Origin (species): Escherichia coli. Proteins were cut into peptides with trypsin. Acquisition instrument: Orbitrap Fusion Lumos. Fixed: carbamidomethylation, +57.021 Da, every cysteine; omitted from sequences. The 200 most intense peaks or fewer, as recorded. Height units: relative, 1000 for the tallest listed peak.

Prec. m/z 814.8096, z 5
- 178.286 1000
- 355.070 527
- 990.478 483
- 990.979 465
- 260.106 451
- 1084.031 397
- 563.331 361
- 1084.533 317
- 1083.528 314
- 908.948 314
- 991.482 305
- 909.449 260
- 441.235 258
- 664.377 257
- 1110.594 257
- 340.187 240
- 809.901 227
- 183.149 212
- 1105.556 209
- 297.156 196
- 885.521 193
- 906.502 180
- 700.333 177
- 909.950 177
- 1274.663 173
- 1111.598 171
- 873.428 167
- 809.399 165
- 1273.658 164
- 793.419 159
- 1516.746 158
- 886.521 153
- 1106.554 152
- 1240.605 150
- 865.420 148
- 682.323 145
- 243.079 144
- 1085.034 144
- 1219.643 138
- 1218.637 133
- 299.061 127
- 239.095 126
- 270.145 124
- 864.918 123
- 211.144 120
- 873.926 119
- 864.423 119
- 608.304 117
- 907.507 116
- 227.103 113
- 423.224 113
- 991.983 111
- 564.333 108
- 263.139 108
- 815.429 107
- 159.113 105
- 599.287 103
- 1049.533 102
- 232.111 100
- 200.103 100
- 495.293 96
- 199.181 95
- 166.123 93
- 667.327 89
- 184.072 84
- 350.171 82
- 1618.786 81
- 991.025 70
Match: VCPIETPEGPNIGLINSLSVYAQTNEYGFLETPYRK
Assignment confidence: highly likely, 90%
Next best: none close
Molecular formula: C183H281N45O58S
Calculated monoisotopic mass: 4069.0143 Da
Share of listed intensity explained: 69%
Bonds covered: 16 of 35
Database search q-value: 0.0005
Source protein: DNA-directed RNA polymerase subunit beta (rpoB, P0A8V4)
Species: Escherichia coli
Residues the ladder does not order: V1-C2, P3-E5, P7-I15, N16-L18, S19-V20, N25-E26, G28-F29, P33-K36
Peak labels: 990.478 [y16++]; 990.979 [y16++ 13C]; 260.106 [b2]; 1084.031 [y18++ 13C]; 563.331 [y4]; 1084.533 [y18++ 13C2]; 1083.528 [y18++]; 908.948 [y15++]; 991.482 [y16++ 13C2]; 909.449 [y15++ 13C]; 441.235 [PIET internal]; 664.377 [y5]; 1110.594 [y9]; 340.187 [PIE internal]; 809.901 [y13++ 13C]; 183.149 [PI-CO internal]; 906.502 [y7]; 700.333 [b6]; 909.950 [y15++ 13C2]; 1274.663 [y10 13C]; 1111.598 [y9 13C]; 873.428 [y14++]; 809.399 [y13++]; 1273.658 [y10]; 793.419 [y6]; 1516.746 [y12]; 1240.605 [y21++]; 865.420 [y14-H2O++ 13C2]; 682.323 [b6-H2O]; 1085.034 [y18++ 13C3]; 864.918 [y14-H2O++ 13C]; 211.144 [PI internal]; 873.926 [y14++ 13C]; 864.423 [y14-H2O++]; 608.304 [PEGPNI internal]; 907.507 [y7 13C]; 227.103 [PE internal]; 991.983 [y16++ 13C3]; 564.333 [y4 13C]; 263.139 [VY internal]; 599.287 [b5]; 232.111 [a2]; 200.103 [AQ internal]; 495.293 [PNIGL internal]; 667.327 [PIETPE internal]; 350.171 [SVY internal]